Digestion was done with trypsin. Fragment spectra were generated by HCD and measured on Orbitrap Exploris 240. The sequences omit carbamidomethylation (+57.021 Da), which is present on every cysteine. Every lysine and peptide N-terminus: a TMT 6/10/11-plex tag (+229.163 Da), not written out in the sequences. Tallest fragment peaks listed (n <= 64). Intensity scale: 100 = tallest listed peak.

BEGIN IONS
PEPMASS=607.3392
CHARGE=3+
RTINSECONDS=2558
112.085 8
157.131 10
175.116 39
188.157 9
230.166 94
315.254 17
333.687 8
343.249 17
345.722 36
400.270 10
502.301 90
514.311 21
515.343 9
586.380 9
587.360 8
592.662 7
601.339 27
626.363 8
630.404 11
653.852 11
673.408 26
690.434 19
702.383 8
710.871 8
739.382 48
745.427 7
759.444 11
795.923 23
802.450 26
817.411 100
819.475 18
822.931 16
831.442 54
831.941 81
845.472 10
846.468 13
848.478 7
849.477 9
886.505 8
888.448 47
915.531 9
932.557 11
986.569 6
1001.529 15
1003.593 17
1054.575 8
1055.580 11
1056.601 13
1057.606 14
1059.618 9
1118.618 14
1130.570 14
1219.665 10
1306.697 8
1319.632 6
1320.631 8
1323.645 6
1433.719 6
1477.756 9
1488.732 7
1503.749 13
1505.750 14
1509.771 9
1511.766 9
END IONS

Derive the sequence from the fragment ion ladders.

A neutral mass of 1818.996 Da follows from the precursor at m/z 607.3392 with charge 3+.

y ions: C-terminus first, starting mass water plus a proton (19.018):
y1 175.116: +156.098 = R
y 690.434: +515.318 = an unread stretch
y 819.475: +129.041 = E
y 932.557: +113.082 = L/I
y 1003.593: +71.036 = A
y 1118.618: +115.025 = D
y 1219.665: +101.047 = T
y 1306.697: +87.032 = S
y 1477.756: +171.059 = tentatively G + N, order unknown
Subtract the last y ion from the whole peptide (MH+): 342.25 = L/I with the terminal +229.16

Here is the b series, read from the N-terminus and starting from a proton (1.007):
b1 343.249: +342.242 = L/I with the terminal +229.16
b2 400.270: +57.021 = G
b3 514.311: +114.041 = N
b4 601.339: +87.028 = S
b5 702.383: +101.044 = T
b6 817.411: +115.028 = D
b7 888.448: +71.037 = A
b8 1001.529: +113.081 = L/I
b9 1130.570: +129.041 = E

Combined: LGNSTDALE<515.318>R. These steps give only the mass of each gap. Read L as L or I.

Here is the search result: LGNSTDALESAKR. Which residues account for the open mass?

Gap 515.318 -> SAK(tmt) (515.327)
Peptide mass: 1819.021 Da (calculated).

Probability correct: 99%
Labelled peaks: 112.085 -> imm R-NH3 | 175.116 -> y1 | 230.166 -> whole tag | 315.254 -> a1 | 343.249 -> b1 | 345.722 -> y4^2 | 400.270 -> b2 | 502.301 -> y7^2 | 514.311 -> b3 | 515.343 -> y2-NH3 | 586.380 -> y3-NH3 | 601.339 -> b4 | 653.852 -> y10^2 | 673.408 -> y4-NH3 | 690.434 -> y4 | 702.383 -> b5 | 710.871 -> y11^2 | 739.382 -> y12^2 | 802.450 -> y5-NH3 | 817.411 -> b6 | 819.475 -> y5 | 888.448 -> b7 | 915.531 -> y6-NH3 | 932.557 -> y6 | 986.569 -> y7-NH3 | 1001.529 -> b8 | 1003.593 -> y7 | 1118.618 -> y8 | 1130.570 -> b9 | 1219.665 -> y9 | 1306.697 -> y10 | 1477.756 -> y12